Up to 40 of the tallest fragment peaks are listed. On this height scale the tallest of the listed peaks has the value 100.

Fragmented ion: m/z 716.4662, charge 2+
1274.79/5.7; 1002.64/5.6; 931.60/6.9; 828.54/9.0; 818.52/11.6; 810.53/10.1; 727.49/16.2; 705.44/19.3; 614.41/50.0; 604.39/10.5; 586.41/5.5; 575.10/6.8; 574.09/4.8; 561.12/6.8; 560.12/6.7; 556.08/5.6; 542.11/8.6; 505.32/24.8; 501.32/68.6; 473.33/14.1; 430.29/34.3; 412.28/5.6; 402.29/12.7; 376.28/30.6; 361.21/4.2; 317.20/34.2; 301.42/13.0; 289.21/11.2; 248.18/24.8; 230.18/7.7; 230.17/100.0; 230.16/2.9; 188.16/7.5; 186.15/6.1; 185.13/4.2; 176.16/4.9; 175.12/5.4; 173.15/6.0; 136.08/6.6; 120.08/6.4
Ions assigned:
185.13: internal LA
230.17: whole tag
289.21: a1
317.20: b1
376.28: y1
402.29: a2
412.28: b2-18
430.29: b2
473.33: a3
501.32: b3
505.32: y2
586.41: a4
604.39: y3
614.41: b4
705.44: y4
727.49: b5
810.53: b6-18
818.52: y5
828.54: b6
931.60: y6
1002.64: y7
Top candidate: [TMT6plex]-SLALLTVEK[TMT6plex] (prob. 99%)
PTMs: a TMT 6/10/11-plex tag on the N-terminus and a TMT 6/10/11-plex tag on K9
Calculated mass: 1430.9114 Da
Mass error: +4.5 ppm
Backbone bonds with an ion: 8 of 8
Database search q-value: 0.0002
Source protein: Ubiquitin carboxyl-terminal hydrolase 19 (Usp19, Q3UJD6)
Stretches of unproven order: none

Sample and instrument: Biological source: Mus musculus. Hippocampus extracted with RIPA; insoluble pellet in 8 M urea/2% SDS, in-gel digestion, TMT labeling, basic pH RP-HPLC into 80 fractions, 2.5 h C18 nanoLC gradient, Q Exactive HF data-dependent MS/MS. Sample details: run type: fraction series; material: hippocampus; time: 12 months of age; extract: RIPA-insoluble fraction (8 M urea, 2% SDS); tmt mix: wild type and N40K transgenic; fraction: 30. Digestion of the proteins employed trypsin. Measured on Q Exactive HF (HCD).